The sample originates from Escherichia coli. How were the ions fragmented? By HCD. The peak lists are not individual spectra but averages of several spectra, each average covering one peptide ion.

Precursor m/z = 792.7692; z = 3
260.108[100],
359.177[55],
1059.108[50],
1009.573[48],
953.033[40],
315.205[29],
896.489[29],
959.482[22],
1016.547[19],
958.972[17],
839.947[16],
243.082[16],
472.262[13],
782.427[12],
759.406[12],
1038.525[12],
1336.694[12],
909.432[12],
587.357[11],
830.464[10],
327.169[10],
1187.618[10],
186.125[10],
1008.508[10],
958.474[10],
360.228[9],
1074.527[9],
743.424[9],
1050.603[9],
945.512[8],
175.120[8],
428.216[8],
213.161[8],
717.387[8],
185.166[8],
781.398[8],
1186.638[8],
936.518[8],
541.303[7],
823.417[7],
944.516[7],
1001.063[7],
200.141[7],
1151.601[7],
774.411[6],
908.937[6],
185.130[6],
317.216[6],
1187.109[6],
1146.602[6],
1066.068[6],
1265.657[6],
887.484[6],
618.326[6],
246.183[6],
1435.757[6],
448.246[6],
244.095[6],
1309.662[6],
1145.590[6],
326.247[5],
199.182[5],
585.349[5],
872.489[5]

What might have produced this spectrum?
MQVILLDKVANLGSLGDQVNVK with a sodium ion in place of a proton (+21.982 Da) (unlocalised) - high

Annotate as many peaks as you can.
246.18 → y2
360.23 → y3
587.36 → y5
1038.53 → y10
1151.60 → y11
1265.66 → y12
1336.69 → y13
1435.76 → y14
782.43 → y15++
839.95 → y16++
896.49 → y17++
953.03 → y18++
1009.57 → y19++
1059.11 → y20++
260.11 → b2
359.18 → b3
472.26 → b4
585.35 → b5
1066.07 → b20++
887.48 → y17-H2O++
944.52 → y18-NH3++
1001.06 → y19-NH3++
1050.60 → y20-NH3++
243.08 → b2-NH3
185.17 → VI-CO internal
213.16 → VI internal
326.25 → VIL internal

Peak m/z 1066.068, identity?
Ion b20++ is the peak at m/z 1066.068: the first 20 residues (MQVILLDKVANLGSLGDQVN), charge 2+.

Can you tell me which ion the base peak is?
m/z 260.108 is identified as b2, representing the first 2 residues (MQ), charge 1+.

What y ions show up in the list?
y2, y3, y5, y10, y11, y12, y13, y14, y15, y16, y17, y18, y19 and y20.

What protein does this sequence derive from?
Large ribosomal subunit protein bL9 (rplI, P0A7R1), residues 1 to 22.